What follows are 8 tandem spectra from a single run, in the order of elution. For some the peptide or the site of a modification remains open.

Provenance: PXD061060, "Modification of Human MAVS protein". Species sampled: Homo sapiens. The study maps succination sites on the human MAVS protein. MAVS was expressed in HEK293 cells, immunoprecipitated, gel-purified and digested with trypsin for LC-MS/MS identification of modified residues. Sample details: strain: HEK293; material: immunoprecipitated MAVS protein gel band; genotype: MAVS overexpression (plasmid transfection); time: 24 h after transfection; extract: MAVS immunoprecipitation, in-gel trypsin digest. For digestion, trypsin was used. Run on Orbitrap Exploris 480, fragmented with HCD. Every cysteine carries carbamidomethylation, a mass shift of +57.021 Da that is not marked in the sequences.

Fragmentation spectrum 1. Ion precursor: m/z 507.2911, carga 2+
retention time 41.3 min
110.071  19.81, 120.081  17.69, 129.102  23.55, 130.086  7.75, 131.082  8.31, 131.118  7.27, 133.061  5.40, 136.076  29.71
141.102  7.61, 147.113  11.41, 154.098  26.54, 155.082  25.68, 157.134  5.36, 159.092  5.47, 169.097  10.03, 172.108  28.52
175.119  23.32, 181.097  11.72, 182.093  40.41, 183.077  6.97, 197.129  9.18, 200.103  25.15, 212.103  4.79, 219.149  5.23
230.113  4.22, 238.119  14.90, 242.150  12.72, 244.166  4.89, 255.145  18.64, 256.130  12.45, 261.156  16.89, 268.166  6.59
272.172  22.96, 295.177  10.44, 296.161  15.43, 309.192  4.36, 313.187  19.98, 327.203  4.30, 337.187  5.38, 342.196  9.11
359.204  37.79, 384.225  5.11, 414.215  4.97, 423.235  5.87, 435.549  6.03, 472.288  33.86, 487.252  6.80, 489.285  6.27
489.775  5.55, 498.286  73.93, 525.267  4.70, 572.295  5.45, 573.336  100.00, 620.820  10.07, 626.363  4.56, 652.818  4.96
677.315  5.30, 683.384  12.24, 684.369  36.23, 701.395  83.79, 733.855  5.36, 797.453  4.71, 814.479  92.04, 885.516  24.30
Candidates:
  QALQTLSPR (prob. 0.99)
PTMs: none
Mass error: +1.1 ppm
Bonds covered: 8 of 8
Protein match: Mitochondrial antiviral-signaling protein (MAVS, Q7Z434)
Protein positions: 159-167
Cleavage: one end was not made by the enzyme
What each peak is:
y(1)+ +R	175.119
y(2)+ +P	272.172
y(3)+ +S	359.204
y(4)+ +L	472.288
y(5)+ +T	573.336
y(6)+ +Q	701.395
y(7)+ +L	814.479
y(8)+ +A	885.516
b(2)+ +QA	200.103
b(3)+ +L	313.187
y(2)-NH3+	255.145
y(6)-H2O+	683.384
y(6)-NH3+	684.369
y(6)-H2O++	342.196
y(7)-NH3+	797.453
b(2)-H2O+	182.093
b(2)-NH3+	183.077
b(3)-H2O+	295.177
b(3)-NH3+	296.161
b(4)-H2O+	423.235
b(5)-NH3+	525.267
a(2)+	172.108
precursor-H2O++	498.286
internal-QT-H2O	212.103
internal-QT	230.113
internal-LQ	242.150

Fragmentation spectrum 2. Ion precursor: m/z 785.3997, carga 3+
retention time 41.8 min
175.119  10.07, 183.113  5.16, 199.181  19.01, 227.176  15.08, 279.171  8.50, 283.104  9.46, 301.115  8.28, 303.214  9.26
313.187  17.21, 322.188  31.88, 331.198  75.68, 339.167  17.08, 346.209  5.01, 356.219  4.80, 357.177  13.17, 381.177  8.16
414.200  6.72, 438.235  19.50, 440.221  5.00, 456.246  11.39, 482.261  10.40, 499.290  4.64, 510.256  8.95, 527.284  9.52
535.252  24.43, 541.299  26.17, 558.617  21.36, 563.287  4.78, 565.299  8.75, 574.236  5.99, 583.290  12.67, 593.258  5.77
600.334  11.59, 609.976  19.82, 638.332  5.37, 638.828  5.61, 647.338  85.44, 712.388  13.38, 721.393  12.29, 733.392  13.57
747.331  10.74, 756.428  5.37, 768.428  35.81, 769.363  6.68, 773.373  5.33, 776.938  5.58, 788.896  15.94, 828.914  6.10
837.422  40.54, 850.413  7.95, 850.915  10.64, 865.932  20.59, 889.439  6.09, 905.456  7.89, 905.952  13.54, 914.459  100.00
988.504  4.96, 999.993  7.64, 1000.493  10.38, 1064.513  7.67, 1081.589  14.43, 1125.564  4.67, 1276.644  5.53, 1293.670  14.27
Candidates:
  LLEGNPGPPADPDGGPRPQADRK (prob. 0.90)
PTMs: none
Mass error: -0.1 ppm
Bonds covered: 9 of 22
Protein match: Mitochondrial antiviral-signaling protein (MAVS, Q7Z434)
Protein positions: 478-500
Cleavage: one end was not made by the enzyme
What each peak is:
y(2)+ +RK	303.214
y(10)+	1081.589
y(10)++	541.299
y(12)+ +PD	1293.670
y(12)++	647.338
y(15)++ +PAD	788.896
y(16)++ +P	837.422
y(17)++ +G	865.932
y(18)++ +P	914.459
y(20)++ +GN	999.993
y(21)++ +E	1064.513
b(2)+ +LL	227.176
b(3)+ +E	356.219
b(5)+ +GN	527.284
y(12)-NH3+	1276.644
y(12)-H2O++	638.332
y(12)-NH3++	638.828
y(16)-NH3++	828.914
y(18)-H2O++	905.456
y(18)-NH3++	905.952
b(5)-NH3+	510.256
a(2)+	199.181
a(5)+	499.290
internal-EGN-H2O	283.104
internal-EGN	301.115
internal-PPAD	381.177
internal-LEGN	414.200
internal-PGPPAD	535.252
internal-PPADPD	593.258
y(20)++ isotope	1000.493

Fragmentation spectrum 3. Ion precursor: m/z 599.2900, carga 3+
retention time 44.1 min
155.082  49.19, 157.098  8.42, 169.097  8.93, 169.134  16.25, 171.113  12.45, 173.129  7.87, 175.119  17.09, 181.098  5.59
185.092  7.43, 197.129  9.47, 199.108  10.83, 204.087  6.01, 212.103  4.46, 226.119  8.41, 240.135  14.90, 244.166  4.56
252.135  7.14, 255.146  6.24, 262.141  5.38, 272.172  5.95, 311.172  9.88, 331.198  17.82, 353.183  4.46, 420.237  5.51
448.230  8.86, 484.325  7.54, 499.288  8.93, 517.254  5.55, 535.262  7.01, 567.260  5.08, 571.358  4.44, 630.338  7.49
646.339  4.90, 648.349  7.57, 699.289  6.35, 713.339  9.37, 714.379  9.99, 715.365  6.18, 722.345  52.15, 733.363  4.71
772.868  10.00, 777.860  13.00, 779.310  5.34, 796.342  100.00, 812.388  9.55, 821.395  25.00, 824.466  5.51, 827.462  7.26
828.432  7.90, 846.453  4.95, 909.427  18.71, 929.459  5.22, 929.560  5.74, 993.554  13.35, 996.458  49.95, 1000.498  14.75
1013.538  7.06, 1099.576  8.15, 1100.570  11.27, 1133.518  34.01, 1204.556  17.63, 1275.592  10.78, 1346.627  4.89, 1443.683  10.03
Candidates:
  GPPTPAAAHSIPYNSCR (prob. 0.99)
PTMs: only the fixed ones
Mass error: +0.6 ppm
Bonds covered: 12 of 16
Protein match: Mitochondrial antiviral-signaling protein (MAVS, Q7Z434)
Protein positions: 118-134
Cleavage: one end was not made by the enzyme
What each peak is:
y(1)+ +R	175.119
y(5)+	699.289
y(6)+ +P	796.342
y(7)+ +I	909.427
y(8)+ +S	996.458
y(9)+ +H	1133.518
y(9)++	567.260
y(10)+ +A	1204.556
y(11)+ +A	1275.592
y(12)+ +A	1346.627
y(13)+ +P	1443.683
y(13)++	722.345
y(14)++ +T	772.868
y(15)++ +P	821.395
b(2)+ +GP	155.082
b(3)+ +P	252.135
b(4)+ +T	353.183
y(6)-NH3+	779.310
y(13)-H2O++	713.339
y(15)-H2O++	812.388
internal-PA	169.097
internal-PT-CO	171.113
internal-PT-H2O	181.098
internal-PT	199.108
internal-PAA	240.135
internal-PAAA	311.172
internal-PAAAH	448.230
internal-PAAAHS	535.262

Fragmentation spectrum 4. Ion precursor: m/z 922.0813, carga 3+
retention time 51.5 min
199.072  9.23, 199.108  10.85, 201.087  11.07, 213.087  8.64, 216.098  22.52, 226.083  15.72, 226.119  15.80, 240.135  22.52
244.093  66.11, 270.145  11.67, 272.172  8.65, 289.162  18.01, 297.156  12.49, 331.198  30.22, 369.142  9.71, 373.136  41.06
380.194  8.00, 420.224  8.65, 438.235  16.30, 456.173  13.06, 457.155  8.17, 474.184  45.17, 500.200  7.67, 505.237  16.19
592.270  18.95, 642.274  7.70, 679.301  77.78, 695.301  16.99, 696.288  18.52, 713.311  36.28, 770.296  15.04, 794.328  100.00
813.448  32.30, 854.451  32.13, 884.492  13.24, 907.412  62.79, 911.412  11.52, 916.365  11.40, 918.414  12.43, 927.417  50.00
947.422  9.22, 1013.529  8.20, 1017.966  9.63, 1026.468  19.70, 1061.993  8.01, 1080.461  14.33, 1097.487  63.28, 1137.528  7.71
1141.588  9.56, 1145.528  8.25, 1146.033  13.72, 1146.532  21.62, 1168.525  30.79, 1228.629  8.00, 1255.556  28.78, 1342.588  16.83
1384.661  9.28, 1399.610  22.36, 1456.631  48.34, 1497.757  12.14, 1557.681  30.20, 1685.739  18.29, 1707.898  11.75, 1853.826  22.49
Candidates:
  NEETPAAPTPAGATGGSSAW(+3.99)LDSSSENR (prob. 0.90)
PTMs: oxidation to kynurenine on W20
Mass error: +0.0 ppm
Bonds covered: 20 of 27
Protein match: Mitochondrial antiviral-signaling protein (MAVS, Q7Z434)
Protein positions: 385-412
What each peak is:
y(2)+ +NR	289.162
y(4)+ +SE	505.237
y(5)+ +S	592.270
y(6)+ +S	679.301
y(7)+ +D	794.328
y(8)+ +L	907.412
y(9)+ +W(+3.99)	1097.487
y(10)+ +A	1168.525
y(11)+ +S	1255.556
y(12)+ +S	1342.588
y(13)+ +G	1399.610
y(14)+ +G	1456.631
y(15)+ +T	1557.681
y(17)+ +GA	1685.739
y(19)+ +PA	1853.826
y(19)++	927.417
y(21)++ +PT	1026.468
y(22)++ +A	1061.993
y(24)++ +PA	1146.033
b(2)+ +NE	244.093
b(3)+ +E	373.136
b(4)+ +T	474.184
b(6)+ +PA	642.274
b(7)+ +A	713.311
b(9)+ +PT	911.412
y(9)-NH3+	1080.461
y(19)-H2O++	918.414
y(24)-NH3++	1137.528
b(2)-H2O+	226.083
b(4)-H2O+	456.173
b(4)-NH3+	457.155
b(7)-H2O+	695.301
b(7)-NH3+	696.288
a(2)+	216.098
internal-TP	199.108
internal-PAG	226.119
internal-PAA	240.135
internal-TPA	270.145
internal-PAGA	297.156
internal-PAAPT	438.235
y(24)++ isotope	1146.532

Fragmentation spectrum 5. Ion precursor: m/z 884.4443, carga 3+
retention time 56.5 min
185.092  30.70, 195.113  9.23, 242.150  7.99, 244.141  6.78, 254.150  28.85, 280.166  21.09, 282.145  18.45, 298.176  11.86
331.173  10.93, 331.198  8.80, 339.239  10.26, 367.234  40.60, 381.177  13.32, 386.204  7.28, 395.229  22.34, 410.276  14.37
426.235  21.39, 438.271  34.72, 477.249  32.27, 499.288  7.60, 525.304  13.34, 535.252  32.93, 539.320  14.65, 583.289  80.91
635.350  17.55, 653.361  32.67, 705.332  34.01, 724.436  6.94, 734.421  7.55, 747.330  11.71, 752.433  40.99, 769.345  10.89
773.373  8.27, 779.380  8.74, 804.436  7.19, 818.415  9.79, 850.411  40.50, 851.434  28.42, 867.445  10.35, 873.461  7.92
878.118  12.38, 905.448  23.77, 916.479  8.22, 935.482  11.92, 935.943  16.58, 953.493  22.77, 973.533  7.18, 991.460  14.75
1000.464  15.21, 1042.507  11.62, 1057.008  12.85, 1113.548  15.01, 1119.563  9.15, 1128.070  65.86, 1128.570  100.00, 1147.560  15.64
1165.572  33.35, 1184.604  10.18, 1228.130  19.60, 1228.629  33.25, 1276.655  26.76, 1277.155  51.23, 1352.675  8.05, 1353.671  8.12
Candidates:
  PSIQLLEGNPGPPADPDGGPRPQADR (prob. 0.90)
PTMs: none
Mass error: +0.4 ppm
Bonds covered: 10 of 25
Protein match: Mitochondrial antiviral-signaling protein (MAVS, Q7Z434)
Protein positions: 474-499
Cleavage: one end was not made by the enzyme
What each peak is:
y(9)+	953.493
y(9)++	477.249
y(11)+ +PD	1165.572
y(11)++	583.289
y(15)++	773.373
y(17)++ +PG	850.411
y(19)++ +GN	935.943
y(20)++ +E	1000.464
y(21)++ +L	1057.008
y(22)++ +L	1113.548
b(2)+ +PS	185.092
b(3)+ +I	298.176
b(4)+ +Q	426.235
b(5)+ +L	539.320
y(11)-H2O+	1147.560
y(20)-H2O++	991.460
b(3)-H2O+	280.166
b(9)-NH3+	935.482
internal-PPAD	381.177
internal-PGPPAD	535.252

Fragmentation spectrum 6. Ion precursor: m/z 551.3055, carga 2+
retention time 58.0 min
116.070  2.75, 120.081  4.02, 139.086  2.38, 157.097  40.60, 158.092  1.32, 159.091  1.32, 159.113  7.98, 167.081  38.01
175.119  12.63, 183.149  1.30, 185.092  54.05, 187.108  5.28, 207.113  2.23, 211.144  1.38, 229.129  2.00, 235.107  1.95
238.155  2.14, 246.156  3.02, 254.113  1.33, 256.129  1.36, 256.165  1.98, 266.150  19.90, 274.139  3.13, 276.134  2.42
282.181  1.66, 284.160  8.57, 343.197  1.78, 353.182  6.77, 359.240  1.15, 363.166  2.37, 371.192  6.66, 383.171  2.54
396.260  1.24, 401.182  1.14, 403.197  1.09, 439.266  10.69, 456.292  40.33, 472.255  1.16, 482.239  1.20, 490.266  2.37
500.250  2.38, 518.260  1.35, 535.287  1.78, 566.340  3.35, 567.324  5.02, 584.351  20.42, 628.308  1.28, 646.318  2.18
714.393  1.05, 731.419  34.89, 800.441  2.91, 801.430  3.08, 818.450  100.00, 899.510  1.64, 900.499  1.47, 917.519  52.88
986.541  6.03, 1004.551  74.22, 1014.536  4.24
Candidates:
  PSVSFQPLAR (prob. 0.99)
PTMs: none
Mass error: -1.3 ppm
Bonds covered: 9 of 9
Protein match: Mitochondrial antiviral-signaling protein (MAVS, Q7Z434)
Protein positions: 223-232
Cleavage: one end was not made by the enzyme
What each peak is:
y(1)+ +R	175.119
y(2)+ +A	246.156
y(3)+ +L	359.240
y(4)+ +P	456.292
y(5)+ +Q	584.351
y(6)+ +F	731.419
y(7)+ +S	818.450
y(8)+ +V	917.519
y(9)+ +S	1004.551
b(2)+ +PS	185.092
b(3)+ +V	284.160
b(4)+ +S	371.192
b(5)+ +F	518.260
b(6)+ +Q	646.318
y(1)-NH3+	158.092
y(2)-NH3+	229.129
y(4)-NH3+	439.266
y(5)-NH3+	567.324
y(6)-NH3+	714.393
y(7)-H2O+	800.441
y(7)-NH3+	801.430
y(8)-H2O+	899.510
y(8)-NH3+	900.499
y(9)-H2O+	986.541
b(2)-H2O+	167.081
b(3)-H2O+	266.150
b(4)-H2O+	353.182
b(5)-H2O+	500.250
b(6)-H2O+	628.308
a(2)+	157.097
a(3)+	256.165
a(4)+	343.197
a(5)+	490.266
internal-SV-CO	159.113
internal-PL-CO	183.149
internal-SV	187.108
internal-SF-CO	207.113
internal-PL	211.144
internal-SF	235.107
internal-SVS-H2O	256.129
internal-SVS	274.139
internal-FQ	276.134
internal-PLA	282.181
internal-SFQ	363.166
imm F	120.081

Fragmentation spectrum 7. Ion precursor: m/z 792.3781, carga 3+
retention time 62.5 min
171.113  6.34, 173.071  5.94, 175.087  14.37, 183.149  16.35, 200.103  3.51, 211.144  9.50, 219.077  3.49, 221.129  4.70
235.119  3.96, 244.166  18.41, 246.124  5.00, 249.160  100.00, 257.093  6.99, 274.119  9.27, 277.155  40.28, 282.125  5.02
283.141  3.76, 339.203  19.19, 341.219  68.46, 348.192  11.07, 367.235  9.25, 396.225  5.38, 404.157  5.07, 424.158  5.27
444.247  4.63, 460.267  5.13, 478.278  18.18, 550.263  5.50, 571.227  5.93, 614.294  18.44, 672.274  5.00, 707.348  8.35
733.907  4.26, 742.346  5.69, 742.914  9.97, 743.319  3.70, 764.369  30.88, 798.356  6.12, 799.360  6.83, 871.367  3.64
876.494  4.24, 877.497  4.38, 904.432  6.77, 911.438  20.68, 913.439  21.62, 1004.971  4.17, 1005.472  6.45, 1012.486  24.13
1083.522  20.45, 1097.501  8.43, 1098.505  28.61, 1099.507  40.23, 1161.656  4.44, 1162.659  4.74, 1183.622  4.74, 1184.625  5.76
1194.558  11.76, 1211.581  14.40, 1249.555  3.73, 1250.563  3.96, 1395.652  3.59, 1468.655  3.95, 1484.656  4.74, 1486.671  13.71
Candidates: unknown

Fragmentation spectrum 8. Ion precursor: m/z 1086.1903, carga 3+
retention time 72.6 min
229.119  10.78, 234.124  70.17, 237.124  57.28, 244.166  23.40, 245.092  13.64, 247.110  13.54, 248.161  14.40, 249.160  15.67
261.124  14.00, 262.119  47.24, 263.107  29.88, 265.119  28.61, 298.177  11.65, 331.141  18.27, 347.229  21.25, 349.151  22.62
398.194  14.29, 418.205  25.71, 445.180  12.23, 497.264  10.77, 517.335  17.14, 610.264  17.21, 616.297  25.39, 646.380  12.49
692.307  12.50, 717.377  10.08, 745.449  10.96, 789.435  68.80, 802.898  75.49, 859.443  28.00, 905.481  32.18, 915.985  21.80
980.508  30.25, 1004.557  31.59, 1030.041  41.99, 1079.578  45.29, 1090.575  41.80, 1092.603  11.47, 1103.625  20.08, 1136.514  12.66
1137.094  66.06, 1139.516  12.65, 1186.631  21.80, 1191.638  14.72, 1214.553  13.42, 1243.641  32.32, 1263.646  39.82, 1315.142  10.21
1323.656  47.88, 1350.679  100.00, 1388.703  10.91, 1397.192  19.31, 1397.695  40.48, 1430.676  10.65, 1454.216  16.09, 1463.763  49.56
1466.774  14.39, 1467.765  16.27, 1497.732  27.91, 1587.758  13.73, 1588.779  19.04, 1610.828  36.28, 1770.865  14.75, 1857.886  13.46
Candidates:
  NFSNFCNVDVVEILPYLPCLTARDQDR as its M+1 isotope (prob. 0.99)
PTMs: only the fixed ones
Bonds covered: 15 of 26
Protein match: Mitochondrial antiviral-signaling protein (MAVS, Q7Z434)
Protein positions: 15-41
What each peak is:
y(3)+ +QDR	418.205
y(10)++	616.297
y(13)++ +PYL	802.898
y(14)++ +L	859.443
y(15)++ +I	915.985
y(16)++ +E	980.508
y(17)++ +V	1030.041
y(18)++ +V	1079.578
y(19)++ +D	1137.094
y(20)++ +V	1186.631
y(21)++ +N	1243.641
y(22)++ +C	1323.656
y(23)++ +F	1397.192
y(24)++ +N	1454.216
y(25)++ +S	1497.732
b(2)+ +NF	262.119
b(3)+ +S	349.151
b(5)+ +NF	610.264
y(10)-NH3+	1214.553
y(13)-NH3+	1587.758
y(22)-NH3++	1315.142
b(2)-NH3+	245.092
b(3)-H2O+	331.141
b(4)-H2O+	445.180
a(2)+	234.124
internal-VE	229.119
internal-PY	261.124
y(23)++ isotope	1397.695